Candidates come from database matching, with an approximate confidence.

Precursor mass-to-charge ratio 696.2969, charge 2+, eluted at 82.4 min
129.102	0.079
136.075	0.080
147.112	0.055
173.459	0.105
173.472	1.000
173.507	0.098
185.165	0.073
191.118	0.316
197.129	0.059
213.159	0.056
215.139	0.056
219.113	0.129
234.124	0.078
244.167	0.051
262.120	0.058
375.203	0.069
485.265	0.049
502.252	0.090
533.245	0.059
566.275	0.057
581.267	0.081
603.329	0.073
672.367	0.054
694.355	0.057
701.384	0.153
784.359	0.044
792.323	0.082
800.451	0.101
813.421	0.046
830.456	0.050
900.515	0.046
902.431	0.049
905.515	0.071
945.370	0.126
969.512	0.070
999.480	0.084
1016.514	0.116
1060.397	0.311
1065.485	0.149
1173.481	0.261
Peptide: AFLDC(+58.01)C(+58.01)EYIAK
Confidence in the match: 0.99
Modified residues: carboxymethylation on C5 and carboxymethylation on C6; Chemical formula: C61H90N12O21S2; Calculated mass: 1390.5785 Da; Intensity explained: 30%; Backbone bonds with an ion: 5 of 10; Observed mass: 1390.579 Da; Stretches of unproven order: A1-F2, C6-A10
Identified fragments:
129.102	0.079 <y1-18>
136.075	0.080 <Imm-Y>
147.112	0.055 <y1>
173.459	0.105 <none>
173.472	1.000 <none>
173.507	0.098 <none>
185.165	0.073 <none>
191.118	0.316 <a2>
197.129	0.059 <none>
213.159	0.056 <none>
215.139	0.056 <none>
219.113	0.129 <b2>
234.124	0.078 <none>
244.167	0.051 <none>
262.120	0.058 <none>
375.203	0.069 <none>
485.265	0.049 <none>
502.252	0.090 <none>
533.245	0.059 <none>
566.275	0.057 <none>
581.267	0.081 <none>
603.329	0.073 <none>
672.367	0.054 <none>
694.355	0.057 <none>
701.384	0.153 <none>
784.359	0.044 <y6>
792.323	0.082 <none>
800.451	0.101 <none>
813.421	0.046 <none>
830.456	0.050 <none>
900.515	0.046 <none>
902.431	0.049 <none>
905.515	0.071 <none>
945.370	0.126 <y7>
969.512	0.070 <none>
999.480	0.084 <none>
1016.514	0.116 <none>
1060.397	0.311 <y8>
1065.485	0.149 <none>
1173.481	0.261 <y9>

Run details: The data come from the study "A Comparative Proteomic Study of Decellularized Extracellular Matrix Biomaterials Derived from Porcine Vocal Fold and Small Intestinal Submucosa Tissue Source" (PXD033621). Biological source: Sus scrofa. Sample conditions: material: vocal fold; treatment: native (not decellularized). Enzymatic digestion was performed using trypsin. Acquisition was done on Orbitrap Fusion.